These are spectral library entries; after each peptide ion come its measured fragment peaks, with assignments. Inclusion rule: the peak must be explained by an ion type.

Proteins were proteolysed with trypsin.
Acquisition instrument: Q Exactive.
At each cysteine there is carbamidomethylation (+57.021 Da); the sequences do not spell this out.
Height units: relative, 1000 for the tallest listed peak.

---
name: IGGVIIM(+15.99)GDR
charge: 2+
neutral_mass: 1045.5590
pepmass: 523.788
ms2:
  157.097: 46  # internal GV
  158.092: 114  # y1-NH3
  171.113: 474  # b2
  175.119: 467  # y1
  185.165: 106  # internal VI-CO
  199.180: 125  # internal II-CO
  213.160: 54  # internal VI
  214.119: 250  # internal GGV
  227.176: 62  # internal II
  228.135: 904  # b3
  270.183: 75  # internal GVI
  299.208: 932  # a4
  327.203: 505  # b4
  347.166: 208  # y3
  412.293: 105  # a5
  430.205: 281  # y4-CH4SO
  440.287: 65  # b5
  494.203: 369  # y4
  543.289: 612  # y5-CH4SO
  607.287: 740  # y5
  656.373: 928  # y6-CH4SO
  720.371: 726  # y6
  755.438: 74  # y7-CH4SO
  812.463: 342  # y8-CH4SO
  819.443: 63  # y7
  869.485: 1000  # y9-CH4SO
  876.461: 247  # y8
  933.483: 776  # y9
Confidence in the match: firm

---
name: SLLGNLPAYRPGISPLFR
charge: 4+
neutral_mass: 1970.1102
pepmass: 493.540
ms2:
  155.081: 31  # internal PG
  158.092: 45  # y1-NH3
  169.097: 112  # internal PA
  171.113: 89  # internal LG
  172.071: 105  # internal GN
  173.129: 1000  # a2
  175.119: 309  # y1
  183.149: 38  # internal LP-CO
  200.139: 48  # internal NL-CO
  201.123: 429  # b2
  207.113: 52  # internal AY-CO
  211.143: 27  # internal LP
  228.135: 25  # internal NL
  233.165: 224  # internal LF-CO
  235.108: 37  # internal AY
  261.159: 54  # internal LF
  266.665: 111  # y4++
  285.156: 457  # internal LGN
  305.162: 26  # y2-NH3
  314.206: 44  # b3
  322.187: 126  # y2
  353.221: 42  # b4-H2O
  371.230: 41  # b4
  391.208: 28  # internal AYR
  435.272: 110  # y3
  458.594: 47  # y12+++
  485.270: 104  # b5
  488.262: 124  # internal PAYR
  532.325: 258  # y4
  603.341: 111  # y10++
  619.357: 48  # y5
  638.863: 247  # y11++
  687.387: 719  # y12++
  829.456: 54  # y15++
  886.513: 236  # y8
Confidence in the match: firm

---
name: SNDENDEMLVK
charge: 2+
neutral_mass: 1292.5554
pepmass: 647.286
ms2:
  174.088: 195  # a2
  184.071: 148  # b2-H2O
  185.056: 388  # b2-NH3
  202.082: 1000  # b2
  226.082: 91  # internal EN-H2O
  230.078: 132  # internal ND
  244.093: 198  # internal EN
  245.077: 124  # internal DE
  246.181: 702  # y2
  299.099: 272  # b3-H2O
  300.082: 378  # b3-NH3
  317.109: 649  # b3
  359.265: 433  # y3
  376.118: 185  # internal DEM
  489.201: 112  # internal DEML
  490.307: 344  # y4
  601.335: 97  # y5-H2O
  619.349: 278  # y5
  734.375: 420  # y6
  959.458: 95  # y8-H2O
  960.439: 246  # y8-NH3
  977.464: 297  # y8
  1092.489: 640  # y9
Confidence in the match: firm